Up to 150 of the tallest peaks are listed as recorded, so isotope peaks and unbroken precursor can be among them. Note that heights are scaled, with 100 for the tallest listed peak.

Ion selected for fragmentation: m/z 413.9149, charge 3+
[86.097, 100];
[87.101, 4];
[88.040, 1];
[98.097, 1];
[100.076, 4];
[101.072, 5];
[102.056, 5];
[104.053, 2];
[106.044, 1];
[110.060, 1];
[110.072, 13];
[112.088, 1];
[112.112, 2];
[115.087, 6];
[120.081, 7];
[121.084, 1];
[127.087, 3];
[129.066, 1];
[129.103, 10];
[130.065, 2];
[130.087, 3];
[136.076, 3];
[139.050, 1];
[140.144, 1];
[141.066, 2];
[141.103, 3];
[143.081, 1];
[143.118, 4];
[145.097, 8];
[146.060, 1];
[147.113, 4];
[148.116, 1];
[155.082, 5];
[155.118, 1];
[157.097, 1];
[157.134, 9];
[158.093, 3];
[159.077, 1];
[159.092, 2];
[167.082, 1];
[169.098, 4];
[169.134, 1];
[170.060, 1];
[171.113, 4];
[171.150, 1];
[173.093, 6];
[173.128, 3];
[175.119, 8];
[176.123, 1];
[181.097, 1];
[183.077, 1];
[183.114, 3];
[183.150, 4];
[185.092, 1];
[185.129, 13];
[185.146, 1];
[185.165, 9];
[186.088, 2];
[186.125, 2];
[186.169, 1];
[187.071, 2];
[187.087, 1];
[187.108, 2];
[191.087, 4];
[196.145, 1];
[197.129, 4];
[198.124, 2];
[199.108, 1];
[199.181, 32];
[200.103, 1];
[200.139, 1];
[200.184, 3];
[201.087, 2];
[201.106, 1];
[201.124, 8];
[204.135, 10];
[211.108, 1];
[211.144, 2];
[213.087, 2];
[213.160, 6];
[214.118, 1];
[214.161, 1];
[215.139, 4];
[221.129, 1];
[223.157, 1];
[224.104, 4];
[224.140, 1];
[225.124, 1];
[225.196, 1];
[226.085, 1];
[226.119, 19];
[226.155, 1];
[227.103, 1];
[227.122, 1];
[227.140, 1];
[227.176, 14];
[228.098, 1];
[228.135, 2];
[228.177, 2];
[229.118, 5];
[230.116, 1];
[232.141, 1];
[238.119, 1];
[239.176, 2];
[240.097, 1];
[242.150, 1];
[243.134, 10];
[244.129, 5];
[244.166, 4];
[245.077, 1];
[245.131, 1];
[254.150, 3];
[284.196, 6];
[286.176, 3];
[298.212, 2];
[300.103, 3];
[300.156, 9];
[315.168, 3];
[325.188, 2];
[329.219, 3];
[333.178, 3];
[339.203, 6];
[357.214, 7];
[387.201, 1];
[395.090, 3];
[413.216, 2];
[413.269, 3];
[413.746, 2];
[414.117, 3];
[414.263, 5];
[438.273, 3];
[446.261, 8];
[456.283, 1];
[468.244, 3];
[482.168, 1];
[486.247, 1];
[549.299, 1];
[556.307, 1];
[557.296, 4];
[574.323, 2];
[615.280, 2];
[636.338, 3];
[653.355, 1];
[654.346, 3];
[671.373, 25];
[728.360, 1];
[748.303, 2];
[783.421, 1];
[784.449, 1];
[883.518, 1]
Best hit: ATALVLPQLEGK
Assignment confidence: confident, 99%
Molecular formula: C56H98N14O17
Precursor mass error: -0.5 ppm
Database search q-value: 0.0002
From protein: Glyceraldehyde-3-phosphate dehydrogenase 2 (gap2, A0ABY3Z951)
Species: Streptomyces rimosus
Measured neutral mass: 1238.723 Da
Residues the ladder does not order: A1-T2
Explained peaks:
147.113,y1+
204.135,y2+
333.178,y3+
446.261,y4+
574.323,y5+
671.373,y6+
784.449,y7+
883.518,y8+
173.093,b2+
244.129,b3+
357.214,b4+
456.283,b5+
129.103,y1-H2O+
130.087,y1-NH3+
186.125,y2-H2O+
187.108,y2-NH3+
315.168,y3-H2O+
556.307,y5-H2O+
557.296,y5-NH3+
654.346,y6-NH3+
155.082,b2-H2O+
226.119,b3-H2O+
339.203,b4-H2O+
438.273,b5-H2O+
145.097,a2+
329.219,a4+
157.134,int(AL-CO)
159.077,int(EG-CO)
183.150,int(LP-CO)
185.129,int(AL)
185.165,int(LV-CO)
187.071,int(EG)
211.144,int(LP)
213.160,int(LV)
215.139,int(LE-CO)
225.124,int(LE-H2O)
242.150,int(QL)
243.134,int(LE)
284.196,int(ALV)
286.176,int(TAL)
300.156,int(LEG)
468.244,int(PQLE)
86.097,immonium L/I
101.072,immonium Q
102.056,immonium E
87.101,immonium L/I isotope
148.116,y1+ isotope
186.169,int(LV-CO) isotope
214.161,int(LV) isotope
227.122,b3-H2O+ isotope
245.131,b3+ isotope

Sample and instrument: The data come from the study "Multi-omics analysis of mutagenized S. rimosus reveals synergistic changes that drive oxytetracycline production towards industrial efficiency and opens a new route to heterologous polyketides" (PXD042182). Organism(s): Streptomyces rimosus subsp. rimosus. Recorded for this sample: material: cells. Proteins were cut into peptides with trypsin. Spectrometer: Q Exactive HF. The peak lists were processed by MaxQuant, which moves fragments of known charge to their 1+ m/z.